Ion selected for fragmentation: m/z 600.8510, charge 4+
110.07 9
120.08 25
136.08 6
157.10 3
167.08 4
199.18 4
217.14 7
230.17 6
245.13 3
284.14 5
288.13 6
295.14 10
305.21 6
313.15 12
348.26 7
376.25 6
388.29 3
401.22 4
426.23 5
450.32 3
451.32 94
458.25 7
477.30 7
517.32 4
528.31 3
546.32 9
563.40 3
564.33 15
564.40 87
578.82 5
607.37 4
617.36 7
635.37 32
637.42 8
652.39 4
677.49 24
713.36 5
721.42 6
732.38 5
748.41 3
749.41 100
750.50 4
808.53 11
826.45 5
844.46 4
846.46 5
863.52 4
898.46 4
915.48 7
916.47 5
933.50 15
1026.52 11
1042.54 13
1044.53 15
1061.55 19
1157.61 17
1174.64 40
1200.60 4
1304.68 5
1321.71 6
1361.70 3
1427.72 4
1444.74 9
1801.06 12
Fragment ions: 451.32 = y1 +K(tmtpro) | 564.40 = y2 +L | 677.49 = y3 +I | 808.53 = y4 +M | 376.25 = b1 +(tmtpro)-A | 477.30 = b2 +T | 564.33 = b3 +S | 635.37 = b4 +A | 749.41 = b5 +N | 846.46 = b6 +P | 933.50 = b7 +S | 1061.55 = b8 +Q | 1174.64 = b9 +L | 1321.71 = b10 +F | 546.32 = b3-H2O | 617.36 = b4-H2O | 732.38 = b5-NH3 | 915.48 = b7-H2O | 916.47 = b7-NH3 | 1044.53 = b8-NH3 | 1157.61 = b9-NH3 | 1304.68 = b10-NH3 | 1361.70 = b11-NH3 | 348.26 = a1 | 607.37 = a4 | 721.42 = a5 | 217.14 = LM-CO internal | 245.13 = LM internal | 295.14 = PSQ-H2O internal | 313.15 = PSQ internal | 426.23 = PSQL internal | 120.08 = immonium F | 305.21 = tag ion
Likeliest peptide: (tmtpro)-ATSANPSQLFGTLMILK(tmtpro)
Certainty: almost certain
Runners-up: none found
Modified residues: a TMTpro tag on the N-terminus and a TMTpro tag on K17; Chemical formula: C96[13C]14H184N22[15N]4O30S; Calculated mass: 2399.3743 Da; Error: +0.2 ppm; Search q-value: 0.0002

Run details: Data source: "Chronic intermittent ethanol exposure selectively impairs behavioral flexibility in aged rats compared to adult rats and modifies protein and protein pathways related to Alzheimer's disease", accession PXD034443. Source species: Rattus norvegicus. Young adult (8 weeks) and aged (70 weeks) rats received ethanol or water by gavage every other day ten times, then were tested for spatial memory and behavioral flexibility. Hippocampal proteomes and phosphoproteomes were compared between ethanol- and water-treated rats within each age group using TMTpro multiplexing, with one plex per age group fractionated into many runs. Recorded for this sample: material: hippocampus; time: young adult (8 weeks old at start); tmt mix: ethanol gavage and water gavage rats; fraction: 24. The proteins were cleaved with trypsin. The measurements were made on Q Exactive HF.